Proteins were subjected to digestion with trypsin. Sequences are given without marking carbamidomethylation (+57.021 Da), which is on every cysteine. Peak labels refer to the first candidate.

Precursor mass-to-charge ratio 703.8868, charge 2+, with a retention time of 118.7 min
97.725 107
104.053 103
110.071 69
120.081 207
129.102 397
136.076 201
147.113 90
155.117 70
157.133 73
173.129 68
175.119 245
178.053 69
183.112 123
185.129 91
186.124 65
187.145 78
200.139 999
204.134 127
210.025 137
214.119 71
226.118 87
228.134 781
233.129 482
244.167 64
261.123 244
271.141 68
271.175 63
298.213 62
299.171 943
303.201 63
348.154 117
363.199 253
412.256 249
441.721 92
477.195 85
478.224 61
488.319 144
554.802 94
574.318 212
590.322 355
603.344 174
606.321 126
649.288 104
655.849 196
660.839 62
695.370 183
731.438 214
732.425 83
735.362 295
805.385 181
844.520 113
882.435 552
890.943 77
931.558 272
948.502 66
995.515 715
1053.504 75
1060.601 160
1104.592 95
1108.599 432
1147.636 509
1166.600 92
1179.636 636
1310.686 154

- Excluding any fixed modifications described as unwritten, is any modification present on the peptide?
  No, none.

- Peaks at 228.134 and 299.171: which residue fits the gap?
  The spacing of 71.037 matches alanine (A), whose residue mass is 71.037.

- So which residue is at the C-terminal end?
  R, arginine.

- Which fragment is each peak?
  y1 +R: 175.119
y3 +ST: 363.199
y4 +D: 478.224
y5 +K: 606.321
y6 +E: 735.362
y7 +F: 882.435
y7(2+): 441.721
y8 +L: 995.515
y9 +L: 1108.599
y9(2+): 554.802
y10 +A: 1179.636
y10(2+): 590.322
b2 +NI: 228.134
b3 +A: 299.171
b4 +L: 412.256
a2: 200.139
a3: 271.175
p-NH3(2+): 695.370
int. IA-CO: 157.133
int. IA: 185.129
int. IAL: 298.213
F immonium: 120.081

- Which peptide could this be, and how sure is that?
  NIALLFEKDSTR
ID confidence: 99%
Next best: none